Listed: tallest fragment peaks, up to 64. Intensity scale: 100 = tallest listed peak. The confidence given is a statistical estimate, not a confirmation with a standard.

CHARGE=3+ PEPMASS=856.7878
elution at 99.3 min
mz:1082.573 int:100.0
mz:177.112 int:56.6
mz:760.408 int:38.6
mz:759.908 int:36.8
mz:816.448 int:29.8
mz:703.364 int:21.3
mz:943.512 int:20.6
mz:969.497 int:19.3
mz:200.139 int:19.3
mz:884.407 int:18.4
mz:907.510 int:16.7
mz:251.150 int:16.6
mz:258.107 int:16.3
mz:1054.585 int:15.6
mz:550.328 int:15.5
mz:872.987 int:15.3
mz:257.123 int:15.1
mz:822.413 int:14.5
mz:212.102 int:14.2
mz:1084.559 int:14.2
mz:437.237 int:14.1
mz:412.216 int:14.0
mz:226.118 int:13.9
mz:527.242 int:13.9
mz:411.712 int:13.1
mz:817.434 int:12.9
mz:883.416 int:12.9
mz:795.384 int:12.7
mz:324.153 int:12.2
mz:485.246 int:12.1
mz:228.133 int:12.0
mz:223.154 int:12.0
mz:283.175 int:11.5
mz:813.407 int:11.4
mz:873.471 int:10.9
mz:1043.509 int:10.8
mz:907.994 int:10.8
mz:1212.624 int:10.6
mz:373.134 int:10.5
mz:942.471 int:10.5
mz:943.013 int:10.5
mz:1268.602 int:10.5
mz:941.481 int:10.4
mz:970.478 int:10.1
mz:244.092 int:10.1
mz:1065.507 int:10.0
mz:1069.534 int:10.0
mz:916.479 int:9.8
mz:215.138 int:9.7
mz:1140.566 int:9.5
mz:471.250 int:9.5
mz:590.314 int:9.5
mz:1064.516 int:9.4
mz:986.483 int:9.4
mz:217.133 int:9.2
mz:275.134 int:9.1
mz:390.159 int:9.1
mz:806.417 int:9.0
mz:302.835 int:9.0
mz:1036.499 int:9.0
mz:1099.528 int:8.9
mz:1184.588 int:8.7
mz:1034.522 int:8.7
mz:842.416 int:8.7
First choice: VSNRHLDFLPPELLLSAYLDQQ
P(correct): 90%
Formula: C117H182N30O35
Theoretical neutral mass: 2567.3384 Da
Precursor error: +1.2 ppm
Bond coverage: 10 of 21
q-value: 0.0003
Source protein: R3H domain-containing protein 4 (R3hdm4, Q4VBF2)
Protein positions: 241-262
Peak assignments:
257.12,y2-H2O
258.11,y2-NH3
275.13,y2
324.15,int. PPE
373.13,y3-NH3
390.16,y3
411.71,b7++
437.24,int. LPPE
485.25,b8++
590.31,b10++
703.36,b12++
759.91,b13++
760.41,b13++ M+1
816.45,b14++
822.41,b7
872.99,b15++
907.51,b16-H2O++
907.99,b16-NH3++
943.01,b17-H2O++
943.51,b17-NH3++
969.50,b8
1082.57,b9

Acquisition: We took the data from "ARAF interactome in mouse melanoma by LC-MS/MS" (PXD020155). Derived from Mus musculus. Conditions of this sample: strain: NRAS-mutated mouse melanoma cells; material: cultured melanoma cells; medium: HAM F-12 with 10% fetal bovine serum; extract: anti-ARAF immunoprecipitation, on-bead tryptic digest. Enzyme: trypsin. Mass spectrometer: Q Exactive HF-X. Fragmentation method: HCD.